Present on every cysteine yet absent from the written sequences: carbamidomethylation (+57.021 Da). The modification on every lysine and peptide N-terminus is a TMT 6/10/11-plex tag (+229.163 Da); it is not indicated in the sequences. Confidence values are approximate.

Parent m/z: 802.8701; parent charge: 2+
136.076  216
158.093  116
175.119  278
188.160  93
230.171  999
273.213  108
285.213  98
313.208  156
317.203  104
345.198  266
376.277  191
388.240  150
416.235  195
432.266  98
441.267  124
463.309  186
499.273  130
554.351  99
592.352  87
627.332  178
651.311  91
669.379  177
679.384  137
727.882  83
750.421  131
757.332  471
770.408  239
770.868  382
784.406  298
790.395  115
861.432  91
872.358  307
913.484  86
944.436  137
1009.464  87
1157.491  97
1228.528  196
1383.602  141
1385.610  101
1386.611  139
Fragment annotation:
- y1, 175.119
- y6, 757.332
- y7, 872.358
- y10, 1157.491
- y11, 1228.528
- y1-NH3, 158.093
- b3-CH4SO, 441.267
- b4-CH4SO, 554.351
- b5-CH4SO, 669.379
- b6-CH4SO, 784.406
- b7-CH4SO, 944.436
- prec-CH4SO^2+, 770.868
- Imm-Y, 136.076
- cleaved tag, 230.171
Candidate peptides:
1. M(ox)AGIDDCYTSAR 0.85
Mods: oxidation on M1
Chemical formula: C62[13C]4H106N17[15N]O24S2
Monoisotopic mass: 1603.7173 Da
Matched intensity: 53%
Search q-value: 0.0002
Order taken from the database: G3-D5, C7-A11

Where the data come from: Sample source (organism): Mus musculus. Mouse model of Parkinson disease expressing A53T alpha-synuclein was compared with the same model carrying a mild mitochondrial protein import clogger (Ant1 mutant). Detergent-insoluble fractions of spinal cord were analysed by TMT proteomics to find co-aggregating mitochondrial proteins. The sample: material: spinal cord, Triton X-100 insoluble fraction; extract: 0.5% Triton X-100 insoluble fraction. The protein sample was treated with trypsin for digestion. Instrument of acquisition: Orbitrap Fusion Lumos.